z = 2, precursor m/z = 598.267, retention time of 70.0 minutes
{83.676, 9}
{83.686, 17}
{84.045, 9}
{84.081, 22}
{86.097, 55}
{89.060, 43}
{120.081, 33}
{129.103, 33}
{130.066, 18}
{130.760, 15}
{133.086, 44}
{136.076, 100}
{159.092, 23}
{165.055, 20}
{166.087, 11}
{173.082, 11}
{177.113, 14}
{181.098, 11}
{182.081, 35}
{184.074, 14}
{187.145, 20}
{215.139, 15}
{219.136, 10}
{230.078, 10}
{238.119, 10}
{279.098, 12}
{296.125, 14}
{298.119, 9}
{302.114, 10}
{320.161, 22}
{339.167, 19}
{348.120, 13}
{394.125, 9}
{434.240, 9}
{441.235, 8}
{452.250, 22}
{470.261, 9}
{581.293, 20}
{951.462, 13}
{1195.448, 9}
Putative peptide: TGPTLEWDNY [strong, 90%]
Modified residues: none | Monoisotopic mass: 1194.5193 Da | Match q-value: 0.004
Labelled peaks: {"84.045": "imm(E-H2O)", "86.097": "imm(L/I)", "136.076": "imm(Y)", "159.092": "imm(W)", "182.081": "y1+", "187.145": "int. TL-CO", "215.139": "int. TL", "230.078": "int. DN", "238.119": "b3-H2O+", "279.098": "y2-NH3+", "296.125": "y2+", "302.114": "int. WD", "339.167": "b4-H2O+", "394.125": "y3-NH3+", "441.235": "int. PTLE", "452.250": "b5-H2O+", "470.261": "b5+", "581.293": "b6-H2O+"}

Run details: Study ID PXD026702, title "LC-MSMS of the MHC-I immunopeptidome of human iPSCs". Material from Homo sapiens was analysed. The samples were not digested with a protease. The instrument in this experiment was Q Exactive HF.